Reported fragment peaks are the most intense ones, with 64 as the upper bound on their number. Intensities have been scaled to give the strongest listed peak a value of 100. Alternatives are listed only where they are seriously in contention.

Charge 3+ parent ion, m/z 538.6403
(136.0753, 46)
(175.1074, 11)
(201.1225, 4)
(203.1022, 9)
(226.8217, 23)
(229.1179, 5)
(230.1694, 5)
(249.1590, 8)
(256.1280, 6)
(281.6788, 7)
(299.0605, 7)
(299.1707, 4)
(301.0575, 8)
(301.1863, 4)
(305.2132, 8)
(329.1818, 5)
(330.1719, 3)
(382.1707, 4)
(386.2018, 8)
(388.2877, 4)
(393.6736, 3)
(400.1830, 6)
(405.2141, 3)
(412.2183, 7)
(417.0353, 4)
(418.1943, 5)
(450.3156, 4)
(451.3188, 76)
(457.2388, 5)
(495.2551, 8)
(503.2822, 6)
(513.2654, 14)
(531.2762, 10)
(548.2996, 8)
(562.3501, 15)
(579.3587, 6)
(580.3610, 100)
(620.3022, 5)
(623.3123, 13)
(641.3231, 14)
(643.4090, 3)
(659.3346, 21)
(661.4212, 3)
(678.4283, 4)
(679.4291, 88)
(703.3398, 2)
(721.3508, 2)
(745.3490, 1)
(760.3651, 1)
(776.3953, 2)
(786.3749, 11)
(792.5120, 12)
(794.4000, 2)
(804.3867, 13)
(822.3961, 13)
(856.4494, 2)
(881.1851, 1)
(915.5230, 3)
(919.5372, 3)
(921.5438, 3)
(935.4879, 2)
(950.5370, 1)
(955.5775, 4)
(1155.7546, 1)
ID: TTASGLQYIVEK[TMTpro]
Confidence in the match: very high, 99%
Not ruled out: none
PTMs: a TMTpro tag on K12
Molecular formula: C66[13C]7H121N15[15N]2O23
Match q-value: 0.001
Source protein: Peptidyl-prolyl cis-trans isomerase (fkpA, Q6MK44)
Position in protein: 117-128
Protein's organism: Bdellovibrio bacteriovorus
Observed mass: 1612.899 Da
Annotation: 136.0753 (immonium Y), 175.1074 (a2), 201.1225 (VE-CO internal), 203.1022 (b2), 229.1179 (VE internal), 256.1280 (b3-H2O), 281.6788 (y2-H2O++), 299.1707 (GLQ internal), 305.2132 (tag ion), 329.1818 (ASGL internal), 386.2018 (SGLQ internal), 400.1830 (b5-H2O), 405.2141 (LQY internal), 418.1943 (b5), 451.3188 (y1), 503.2822 (a6), 513.2654 (b6-H2O), 531.2762 (b6), 562.3501 (y2-H2O), 580.3610 (y2), 641.3231 (b7-H2O), 659.3346 (b7), 661.4212 (y3-H2O), 679.4291 (y3), 792.5120 (y4), 794.4000 (a8), 804.3867 (b8-H2O), 822.3961 (b8), 935.4879 (b9), 955.5775 (y5)

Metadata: The digestion used trypsin. Source instrument: Orbitrap Fusion Lumos.